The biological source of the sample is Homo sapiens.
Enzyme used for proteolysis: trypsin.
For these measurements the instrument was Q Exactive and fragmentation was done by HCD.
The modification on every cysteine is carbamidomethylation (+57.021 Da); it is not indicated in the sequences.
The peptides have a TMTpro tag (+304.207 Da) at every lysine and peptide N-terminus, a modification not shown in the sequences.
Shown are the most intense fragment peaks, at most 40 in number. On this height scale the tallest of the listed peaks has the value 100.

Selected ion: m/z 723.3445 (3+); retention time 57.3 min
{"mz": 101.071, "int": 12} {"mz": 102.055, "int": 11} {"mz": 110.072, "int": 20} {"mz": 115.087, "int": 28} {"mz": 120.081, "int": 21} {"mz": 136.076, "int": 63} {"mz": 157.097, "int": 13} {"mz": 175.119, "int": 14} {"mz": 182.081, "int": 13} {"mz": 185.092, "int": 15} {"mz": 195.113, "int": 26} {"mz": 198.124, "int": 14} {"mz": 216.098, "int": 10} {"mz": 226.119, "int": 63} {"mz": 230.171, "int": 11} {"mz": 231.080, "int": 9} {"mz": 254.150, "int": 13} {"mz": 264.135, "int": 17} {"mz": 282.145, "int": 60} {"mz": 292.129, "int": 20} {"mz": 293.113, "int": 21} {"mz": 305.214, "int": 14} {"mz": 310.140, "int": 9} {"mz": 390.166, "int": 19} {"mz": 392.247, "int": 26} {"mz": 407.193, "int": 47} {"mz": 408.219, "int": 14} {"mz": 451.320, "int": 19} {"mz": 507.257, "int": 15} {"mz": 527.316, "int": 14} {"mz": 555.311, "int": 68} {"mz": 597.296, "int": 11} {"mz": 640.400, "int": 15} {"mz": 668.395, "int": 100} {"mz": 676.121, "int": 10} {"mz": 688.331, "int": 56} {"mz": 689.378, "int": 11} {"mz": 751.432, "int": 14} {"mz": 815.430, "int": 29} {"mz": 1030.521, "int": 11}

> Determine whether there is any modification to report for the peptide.
Modified: yes (oxidation on M4).

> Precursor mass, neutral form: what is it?
(m/z − 1.00728) × 3 = 2167.012 Da.

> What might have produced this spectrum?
{"SYLM(ox)TNYESAPPSPQY": "99%"}

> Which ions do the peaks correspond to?
| m/z | ion |
|---|---|
| 182.081 | y(1) |
| 310.140 | y(2) |
| 407.193 | y(3) |
| 688.331 | y(6) |
| 392.247 | b(1) |
| 555.311 | b(2) |
| 668.395 | b(3) |
| 815.430 | b(4) |
| 1030.521 | b(6) |
| 292.129 | y(2)-H2O |
| 293.113 | y(2)-NH3 |
| 390.166 | y(3)-NH3 |
| 751.432 | b(4)-CH4SO |
| 527.316 | a(2) |
| 640.400 | a(3) |
| 157.097 | internal-PS-CO |
| 185.092 | internal-PS |
| 195.113 | internal-PP |
| 198.124 | internal-PQ-CO |
| 216.098 | internal-TN |
| 226.119 | internal-PQ |
| 264.135 | internal-PPS-H2O |
| 282.145 | internal-PPS |
| 507.257 | internal-PPSPQ |
| 101.071 | imm. Q |
| 102.055 | imm. E |
| 136.076 | imm. Y |
| 305.214 | whole tag |